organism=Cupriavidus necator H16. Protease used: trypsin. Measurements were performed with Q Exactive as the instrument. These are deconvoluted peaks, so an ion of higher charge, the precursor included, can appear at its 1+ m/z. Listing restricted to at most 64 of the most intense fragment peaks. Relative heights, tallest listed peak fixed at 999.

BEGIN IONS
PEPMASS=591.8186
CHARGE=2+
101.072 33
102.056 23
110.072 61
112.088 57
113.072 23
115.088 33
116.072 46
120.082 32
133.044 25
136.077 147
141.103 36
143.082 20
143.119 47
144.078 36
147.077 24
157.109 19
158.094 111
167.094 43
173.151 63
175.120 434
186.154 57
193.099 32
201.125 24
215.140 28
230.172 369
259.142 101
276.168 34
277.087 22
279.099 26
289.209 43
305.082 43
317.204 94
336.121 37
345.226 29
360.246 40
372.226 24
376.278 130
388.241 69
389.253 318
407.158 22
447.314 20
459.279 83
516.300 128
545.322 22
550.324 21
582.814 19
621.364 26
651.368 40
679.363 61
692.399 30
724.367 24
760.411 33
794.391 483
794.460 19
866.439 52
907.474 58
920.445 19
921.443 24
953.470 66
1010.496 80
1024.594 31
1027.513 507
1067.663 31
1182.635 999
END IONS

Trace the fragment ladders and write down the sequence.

For precursor m/z 591.8186 and charge 2+: neutral mass 1181.623 Da.

Beginning at water plus a proton (19.018), read the y ions from the C-terminus:
y1 175.120: +156.102 = R
y2 276.168: +101.048 = T
y3 389.253: +113.085 = L/I
y 724.367: +335.114 = a gap that this step does not resolve
y 866.439: +142.072 = perhaps A + A
Final y -> MH+: 316.19 = S with the terminal +229.16

Series: b; read from: N-terminus; start: a proton (1.007):
b1 317.204: +316.197 = S with the terminal +229.16
b2 388.241: +71.037 = A
b3 459.279: +71.038 = A
b4 516.300: +57.021 = G
b5 679.363: +163.063 = Y
b6 794.391: +115.028 = D
b7 907.474: +113.083 = L/I
From: last b ion; to: whole peptide (MH+ - H2O); difference: 257.15 = tentatively R + T, order unknown

The matched peptide is [+229.1629]-SAAGYDLTR, calculated mass 1181.624 Da. The masses do not tell L from I, so that choice is not read from the ladders.

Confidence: 0.99
Ion assignments:
ion	m/z
immonium R-NH3	112.088
internal-AA-CO	115.088
immonium Y	136.077
internal-AA	143.082
y1-H2O	157.109
y1-NH3	158.094
y1	175.120
internal-LT	215.140
tag ion	230.172
y2-NH3	259.142
y2	276.168
internal-YD	279.099
a1	289.209
b1	317.204
internal-GYD	336.121
a2	360.246
y3-NH3	372.226
b2	388.241
y3	389.253
internal-AGYD	407.158
b3	459.279
b4	516.300
p-H2O^2	582.814
a5	651.368
b5	679.363
y6	724.367
b6	794.391
y8	866.439
b7	907.474
p	1182.635